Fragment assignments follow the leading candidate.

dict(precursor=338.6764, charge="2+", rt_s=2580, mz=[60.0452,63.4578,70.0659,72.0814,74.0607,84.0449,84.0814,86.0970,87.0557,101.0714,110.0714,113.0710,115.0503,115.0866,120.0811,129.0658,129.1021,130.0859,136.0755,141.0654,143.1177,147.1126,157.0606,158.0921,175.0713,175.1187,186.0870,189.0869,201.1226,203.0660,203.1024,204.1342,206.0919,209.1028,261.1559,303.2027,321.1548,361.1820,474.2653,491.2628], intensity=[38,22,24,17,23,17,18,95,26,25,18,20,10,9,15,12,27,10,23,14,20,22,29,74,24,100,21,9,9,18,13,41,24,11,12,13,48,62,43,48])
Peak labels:
ion	m/z
V immonium	72.0814
K-17 immonium	84.0814
a1	87.0557
b1	115.0503
y1-18	129.1021
y1-17	130.0859
y1	147.1126
a2	158.0921
b2	186.0870
y2	204.1342
y3	303.2027
y5	491.2628
ID: [Carbamidomethyl]-GAGMVGK
Assignment confidence: likely, 65%
Neutral mass: 675.338 Da

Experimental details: Recorded for this sample: organism: Synechococcus; treatment: cyanophage infection. Cleavage enzyme: trypsin. Instrument: Q Exactive (fragmentation by HCD).